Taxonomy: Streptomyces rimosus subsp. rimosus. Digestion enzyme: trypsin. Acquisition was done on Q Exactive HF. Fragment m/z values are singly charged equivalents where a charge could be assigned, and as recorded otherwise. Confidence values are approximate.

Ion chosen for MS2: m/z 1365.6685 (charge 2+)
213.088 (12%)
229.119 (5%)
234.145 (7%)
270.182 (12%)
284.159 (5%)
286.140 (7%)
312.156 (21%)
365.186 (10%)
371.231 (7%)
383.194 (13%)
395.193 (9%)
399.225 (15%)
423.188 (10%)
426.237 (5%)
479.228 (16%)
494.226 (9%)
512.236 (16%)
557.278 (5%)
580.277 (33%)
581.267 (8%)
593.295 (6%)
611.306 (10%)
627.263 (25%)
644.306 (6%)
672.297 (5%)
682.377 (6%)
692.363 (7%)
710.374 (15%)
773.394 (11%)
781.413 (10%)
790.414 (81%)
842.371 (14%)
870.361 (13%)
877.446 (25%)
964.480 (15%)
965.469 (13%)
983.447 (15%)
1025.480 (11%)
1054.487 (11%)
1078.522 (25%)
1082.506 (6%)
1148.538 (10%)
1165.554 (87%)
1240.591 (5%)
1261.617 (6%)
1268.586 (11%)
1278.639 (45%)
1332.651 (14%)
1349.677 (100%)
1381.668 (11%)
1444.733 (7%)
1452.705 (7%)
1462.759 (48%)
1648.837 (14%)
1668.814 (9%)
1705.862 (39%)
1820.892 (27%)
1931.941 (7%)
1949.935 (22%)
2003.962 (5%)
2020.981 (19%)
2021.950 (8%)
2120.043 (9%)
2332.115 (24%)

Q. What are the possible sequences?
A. LGVEPDVAEDGWIALSNSSPITNMSK - secure, 99%

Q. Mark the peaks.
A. y(2) = 234.145, y(3) = 365.186, y(4) = 479.228, y(5) = 580.277, y(7) = 790.414, y(8) = 877.446, y(9) = 964.480, y(10) = 1078.522, y(11) = 1165.554, y(12) = 1278.639, y(13) = 1349.677, y(14) = 1462.759, y(15) = 1648.837, y(16) = 1705.862, y(17) = 1820.892, y(18) = 1949.935, y(19) = 2020.981, y(20) = 2120.043, y(22) = 2332.115, b(3) = 270.182, b(4) = 399.225, b(6) = 611.306, b(7) = 710.374, b(8) = 781.413, b(10) = 1025.480, b(11) = 1082.506, b(12) = 1268.586, b(13) = 1381.668, b(14) = 1452.705, y(7)-NH3 = 773.394, y(11)-NH3 = 1148.538, y(12)-NH3 = 1261.617, y(13)-NH3 = 1332.651, b(6)-H2O = 593.295, b(7)-H2O = 692.363, a(4) = 371.231, a(7) = 682.377, a(12) = 1240.591, int. PD = 213.088, int. VE = 229.119, int. GVE = 286.140, int. PDV = 312.156, int. GVEP = 383.194, int. PITN = 426.237, int. PDVAE = 512.236, int. PITNM = 557.278, int. PDVAED = 627.263, int. PITNMS = 644.306

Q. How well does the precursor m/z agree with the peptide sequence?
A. The mass error is +0.2 ppm, as the calculated m/z is 1365.6682.